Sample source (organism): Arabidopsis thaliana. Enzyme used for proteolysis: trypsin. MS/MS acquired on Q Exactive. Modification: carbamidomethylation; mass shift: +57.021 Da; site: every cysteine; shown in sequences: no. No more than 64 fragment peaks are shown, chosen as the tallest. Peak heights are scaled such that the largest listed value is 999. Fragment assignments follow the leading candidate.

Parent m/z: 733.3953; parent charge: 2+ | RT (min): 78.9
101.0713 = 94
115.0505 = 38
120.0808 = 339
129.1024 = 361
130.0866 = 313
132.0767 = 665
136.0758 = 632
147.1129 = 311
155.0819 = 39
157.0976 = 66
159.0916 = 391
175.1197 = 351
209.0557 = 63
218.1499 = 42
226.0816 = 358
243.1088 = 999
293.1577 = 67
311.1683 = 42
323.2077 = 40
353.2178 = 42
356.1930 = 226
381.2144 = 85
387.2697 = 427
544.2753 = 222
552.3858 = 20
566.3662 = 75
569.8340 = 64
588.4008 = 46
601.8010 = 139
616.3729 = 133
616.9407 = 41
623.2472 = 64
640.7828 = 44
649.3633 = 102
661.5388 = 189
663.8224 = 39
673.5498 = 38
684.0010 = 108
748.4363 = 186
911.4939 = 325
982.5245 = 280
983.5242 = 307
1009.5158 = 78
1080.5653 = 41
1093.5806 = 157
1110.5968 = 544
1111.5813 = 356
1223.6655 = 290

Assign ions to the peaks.
mz,ion
175.1197,y1+ +R
387.2697,y3+ +VI
649.3633,y5+ +FD
748.4363,y6+ +V
911.4939,y7+ +Y
982.5245,y8+ +A
1110.5968,y9+ +Q
1223.6655,y10+ +I
243.1088,b2+ +NQ
356.1930,b3+ +I
1093.5806,y9-NH3+
226.0816,b2-NH3+
101.0713,imm. Q
120.0808,imm. F
136.0758,imm. Y
983.5242,y8+ iso1

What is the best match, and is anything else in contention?
1) NQIQAYVFDVIR (prob. 0.99)

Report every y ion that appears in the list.
y1, y3, y5, y6, y7, y8, y9 and y10.

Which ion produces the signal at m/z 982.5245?
The ion observed at m/z 982.5245 is y8+. It represents the last 8 residues (AYVFDVIR), charge 1+.